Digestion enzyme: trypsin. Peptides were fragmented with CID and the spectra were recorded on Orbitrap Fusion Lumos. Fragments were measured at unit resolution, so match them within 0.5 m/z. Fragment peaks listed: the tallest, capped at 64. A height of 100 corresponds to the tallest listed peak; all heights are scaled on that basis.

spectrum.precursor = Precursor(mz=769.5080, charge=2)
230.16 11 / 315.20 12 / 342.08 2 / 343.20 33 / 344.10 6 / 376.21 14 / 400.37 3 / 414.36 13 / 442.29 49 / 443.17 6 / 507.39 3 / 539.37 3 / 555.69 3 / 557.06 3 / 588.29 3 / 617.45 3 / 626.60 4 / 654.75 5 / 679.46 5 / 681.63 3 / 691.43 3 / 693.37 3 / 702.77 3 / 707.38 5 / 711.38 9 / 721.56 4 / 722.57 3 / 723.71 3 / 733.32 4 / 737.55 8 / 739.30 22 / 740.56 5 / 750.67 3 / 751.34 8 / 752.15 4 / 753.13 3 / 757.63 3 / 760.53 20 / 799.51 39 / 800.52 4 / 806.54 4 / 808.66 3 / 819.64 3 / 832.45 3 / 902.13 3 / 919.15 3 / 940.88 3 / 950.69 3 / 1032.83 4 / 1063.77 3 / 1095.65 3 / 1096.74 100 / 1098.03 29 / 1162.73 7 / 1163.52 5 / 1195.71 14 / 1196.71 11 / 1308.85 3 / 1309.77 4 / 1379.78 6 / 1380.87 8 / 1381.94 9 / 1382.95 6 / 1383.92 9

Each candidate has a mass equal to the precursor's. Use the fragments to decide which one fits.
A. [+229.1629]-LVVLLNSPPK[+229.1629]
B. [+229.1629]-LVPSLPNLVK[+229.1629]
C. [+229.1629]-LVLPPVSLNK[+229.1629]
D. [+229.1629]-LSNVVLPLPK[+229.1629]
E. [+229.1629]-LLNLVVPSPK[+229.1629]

Answer: B
Per candidate, the matched b and y ions number 8 for A, 15 for B, 7 for C, 4 for D and 4 for E.

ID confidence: 99%
Fragment ions: 315.20 a1 | 343.20 b1 | 376.21 y1 | 400.37 y5^2 | 414.36 a2 | 442.29 b2 | 443.17 b2 M+1 | 539.37 b3 | 588.29 y3 | 711.38 a5 | 721.56 b5-18 | 739.30 b5 | 760.53 prec-18^2 | 799.51 y5 | 800.52 y5 M+1 | 950.69 b7 | 1063.77 b8 | 1096.74 y8 | 1162.73 b9 | 1195.71 y9 | 1196.71 y9 M+1